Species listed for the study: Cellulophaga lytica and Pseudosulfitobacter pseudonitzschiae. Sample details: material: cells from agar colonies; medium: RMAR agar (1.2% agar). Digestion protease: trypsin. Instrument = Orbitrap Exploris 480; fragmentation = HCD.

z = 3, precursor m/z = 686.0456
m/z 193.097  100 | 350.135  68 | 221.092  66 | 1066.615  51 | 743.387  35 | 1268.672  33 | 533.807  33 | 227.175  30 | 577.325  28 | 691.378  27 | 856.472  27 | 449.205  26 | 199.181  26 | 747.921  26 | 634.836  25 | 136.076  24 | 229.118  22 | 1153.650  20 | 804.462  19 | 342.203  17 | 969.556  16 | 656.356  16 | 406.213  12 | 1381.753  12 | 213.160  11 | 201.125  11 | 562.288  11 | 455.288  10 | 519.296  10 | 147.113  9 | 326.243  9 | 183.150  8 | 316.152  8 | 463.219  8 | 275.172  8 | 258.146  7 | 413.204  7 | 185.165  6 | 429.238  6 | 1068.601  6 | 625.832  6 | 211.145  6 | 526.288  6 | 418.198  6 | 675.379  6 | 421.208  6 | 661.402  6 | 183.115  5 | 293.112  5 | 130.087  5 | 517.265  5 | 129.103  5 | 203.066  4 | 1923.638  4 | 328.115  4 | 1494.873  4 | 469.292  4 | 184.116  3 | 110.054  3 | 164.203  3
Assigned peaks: 147.113 is y(1), 275.172 is y(2), 406.213 is y(3), 519.296 is y(4), 656.356 is y(5), 743.387 is y(6), 856.472 is y(7), 969.556 is y(8), 1066.615 is y(9), 533.807 is y(9) 2+, 1153.650 is y(10), 577.325 is y(10) 2+, 1268.672 is y(11), 634.836 is y(11) 2+, 1381.753 is y(12), 691.378 is y(12) 2+, 747.921 is y(13) 2+, 804.462 is y(14) 2+, 221.092 is b(2), 350.135 is b(3), 449.205 is b(4), 562.288 is b(5), 675.379 is b(6), 129.103 is y(1)-H2O, 130.087 is y(1)-NH3, 258.146 is y(2)-NH3, 625.832 is y(11)-H2O 2+, 193.097 is a(2), 421.208 is a(4), 183.115 is IS-H2O internal, 183.150 is PI-CO internal, 185.165 is VL-CO internal, 199.181 is LL-CO internal, 201.125 is IS internal, 203.066 is DS internal, 211.145 is PI internal, 213.160 is VL internal, 227.175 is LL internal, 229.118 is EV internal, 293.112 is YE internal, 316.152 is LDS internal, 326.243 is VLL internal, 342.203 is EVL internal, 413.204 is LDSP internal, 429.238 is LLDS internal, 455.288 is EVLL internal, 661.402 is PIISHL internal, 136.076 is imm Y
Proposed peptide: GYEVLLLDSPIISHLMQK (prob. 99%)
Elemental formula: C94H154N22O27S | Calculated monoisotopic mass: 2055.1074 Da | Error: +3.7 ppm | Matched intensity: 94% | Backbone bonds with an ion: 16 of 17 | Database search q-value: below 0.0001 | From protein: Chaperone protein HtpG (Celly_0492, F0R9Z8) | Residues: 454-471 | Protein's organism: Cellulophaga lytica | Neutral mass: 2055.115 Da | Residues the ladder does not order: G1-Y2